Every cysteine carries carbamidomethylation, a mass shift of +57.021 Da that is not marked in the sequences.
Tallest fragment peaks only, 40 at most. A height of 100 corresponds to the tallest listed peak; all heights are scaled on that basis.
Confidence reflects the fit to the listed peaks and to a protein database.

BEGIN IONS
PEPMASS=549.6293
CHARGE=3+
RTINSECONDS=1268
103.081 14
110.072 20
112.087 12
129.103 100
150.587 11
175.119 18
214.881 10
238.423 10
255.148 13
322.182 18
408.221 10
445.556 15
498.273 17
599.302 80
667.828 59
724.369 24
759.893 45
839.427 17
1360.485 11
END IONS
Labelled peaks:
mz,ion
175.119,y1 +R
839.427,y8
498.273,y9 2+ +R
599.302,y11 2+ +SD
667.828,y12 2+ +H
445.556,y12 3+
724.369,y13 2+ +L
759.893,y14 2+ +A
255.148,y2-NH3
110.072,H immonium
112.087,R-NH3 immonium
Matches:
  KALHSDRPPSASQPR, confident, 99%
Molecular formula: C69H115N25O22
Calculated monoisotopic mass: 1645.8649 Da
Mass error: +0.7 ppm
Share of listed intensity explained: 63%
Backbone bonds with an ion: 7 of 14
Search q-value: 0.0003
Precursor neutral mass: 1645.866 Da
Stretches of unproven order: S5-D6, P8-P14

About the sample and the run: The sample originates from Homo sapiens. Digested with trypsin. What were the spectra measured on? Q Exactive HF.